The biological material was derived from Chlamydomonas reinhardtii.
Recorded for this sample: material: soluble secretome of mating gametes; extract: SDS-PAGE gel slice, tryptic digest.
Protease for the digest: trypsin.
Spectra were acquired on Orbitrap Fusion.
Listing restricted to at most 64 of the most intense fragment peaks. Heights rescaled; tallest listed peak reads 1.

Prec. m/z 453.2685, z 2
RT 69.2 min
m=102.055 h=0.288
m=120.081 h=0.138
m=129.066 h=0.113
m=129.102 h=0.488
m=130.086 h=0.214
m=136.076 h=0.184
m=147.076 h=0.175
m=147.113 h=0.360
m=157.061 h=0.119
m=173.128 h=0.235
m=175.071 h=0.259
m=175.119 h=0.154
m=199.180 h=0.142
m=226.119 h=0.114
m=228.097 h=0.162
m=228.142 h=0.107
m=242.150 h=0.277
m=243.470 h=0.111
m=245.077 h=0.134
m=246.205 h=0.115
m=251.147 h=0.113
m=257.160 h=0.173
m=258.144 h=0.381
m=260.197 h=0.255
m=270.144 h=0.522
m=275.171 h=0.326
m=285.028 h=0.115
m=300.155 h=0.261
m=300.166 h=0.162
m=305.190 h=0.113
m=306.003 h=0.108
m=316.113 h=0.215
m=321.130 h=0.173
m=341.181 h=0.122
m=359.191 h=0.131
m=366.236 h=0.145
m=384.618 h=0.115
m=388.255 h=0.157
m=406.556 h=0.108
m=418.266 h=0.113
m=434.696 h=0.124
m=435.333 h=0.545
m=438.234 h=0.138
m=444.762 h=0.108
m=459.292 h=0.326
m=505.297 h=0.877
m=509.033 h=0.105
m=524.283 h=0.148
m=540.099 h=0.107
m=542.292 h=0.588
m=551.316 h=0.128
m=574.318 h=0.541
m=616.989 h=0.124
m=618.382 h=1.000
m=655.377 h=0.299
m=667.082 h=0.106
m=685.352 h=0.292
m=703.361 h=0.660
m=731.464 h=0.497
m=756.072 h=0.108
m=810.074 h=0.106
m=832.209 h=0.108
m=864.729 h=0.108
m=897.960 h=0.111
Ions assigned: 129.102 [y1-H2O], 130.086 [y1-NH3], 147.076 [a2], 147.113 [y1], 157.061 [b2-H2O], 175.071 [b2], 260.197 [y2], 270.144 [b3-H2O], 359.191 [int LSSA], 366.236 [y7²⁺], 418.266 [y4], 505.297 [y5], 618.382 [y6], 731.464 [y7]
Call: SSLLSSALK
ID confidence: 99%
Lower-ranked matches: nothing close
Modifications: none
Mass error: -0.6 ppm
Explained intensity: 34%
Bonds covered: 6 of 8
Source protein: phenylalanine--tRNA ligase (CHLRE_13g603900v5, A0A2K3D1B0)
Location: 465-473
Taxon: Chlamydomonas reinhardtii